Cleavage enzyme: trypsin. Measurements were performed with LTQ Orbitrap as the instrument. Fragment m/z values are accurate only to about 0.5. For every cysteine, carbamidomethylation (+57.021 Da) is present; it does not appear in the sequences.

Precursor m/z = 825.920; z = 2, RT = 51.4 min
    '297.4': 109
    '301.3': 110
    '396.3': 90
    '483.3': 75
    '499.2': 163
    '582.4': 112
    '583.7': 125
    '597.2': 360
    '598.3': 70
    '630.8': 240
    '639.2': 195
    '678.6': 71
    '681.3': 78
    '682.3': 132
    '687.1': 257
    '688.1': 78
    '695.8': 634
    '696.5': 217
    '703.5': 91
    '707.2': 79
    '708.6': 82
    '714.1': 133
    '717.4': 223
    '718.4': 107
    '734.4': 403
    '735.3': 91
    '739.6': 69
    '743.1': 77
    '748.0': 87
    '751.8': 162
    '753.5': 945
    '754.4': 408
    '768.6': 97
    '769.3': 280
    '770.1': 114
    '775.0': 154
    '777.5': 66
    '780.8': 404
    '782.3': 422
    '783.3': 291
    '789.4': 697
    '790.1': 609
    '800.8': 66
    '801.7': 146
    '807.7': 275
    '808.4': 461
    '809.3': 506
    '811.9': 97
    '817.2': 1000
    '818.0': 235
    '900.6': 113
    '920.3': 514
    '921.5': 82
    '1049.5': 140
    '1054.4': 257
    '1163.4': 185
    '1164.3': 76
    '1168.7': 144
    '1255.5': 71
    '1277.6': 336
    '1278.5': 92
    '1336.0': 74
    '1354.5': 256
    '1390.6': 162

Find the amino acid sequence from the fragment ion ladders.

The neutral mass of the precursor (m/z 825.920, 2+) is 1649.825 Da.

y-ion series, C-terminus onward, starting at 19.018 (water plus a proton):
y? 396.3: +377.3 = residues left unassigned
y? 483.3: +87.0 = S
y? 597.2: +113.9 = N
y? 734.4: +137.2 = H
y? 920.3: +185.9 = W
y? 1049.5: +129.2 = E
y? 1163.4: +113.9 = N
y? 1277.6: +114.2 = N
y? 1390.6: +113.0 = L/I
Delta mass, final y ion to intact peptide (MH+): 260.2 = possibly E + M, or F + L/I, or L/I + M(+15.99), or P + Y

b-ion ladder, read starting at the N-terminus, from a single proton (1.007):
b? 1054.4: +1053.4 = residues left unassigned
b? 1168.7: +114.3 = N
b? 1255.5: +86.8 = S
b? 1354.5: +99.0 = V
MH+ less water exceeds the last b ion by 278.3, corresponding to possibly D + Y, or F + M, or M + M(+15.99)

Partial sequence: {260.2}LNNEWHNSV{278.3}. Leu and Ile weigh the same, so both are written L.

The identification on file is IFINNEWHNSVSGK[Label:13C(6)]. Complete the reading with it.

260.2 Da is IF, whose residues add up to 260.152.
278.3 Da is SGK[Label:13C(6)], whose residues add up to 278.169.
The whole peptide comes to 1649.826 Da, against 1649.825 measured.

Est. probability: 99%
Peak assignments: 396.3: y4, 483.3: y5, 582.4: y10²⁺, 597.2: y6, 598.3: y6+i, 639.2: y11²⁺, 695.8: y12²⁺, 714.1: b6-NH3, 734.4: y7, 735.3: y7+i, 769.3: y13²⁺, 817.2: precursor-H2O²⁺, 920.3: y8, 921.5: y8+i, 1049.5: y9, 1054.4: b8, 1163.4: y10, 1164.3: y10+i, 1168.7: b9, 1255.5: b10, 1277.6: y11, 1278.5: y11+i, 1354.5: b11, 1390.6: y12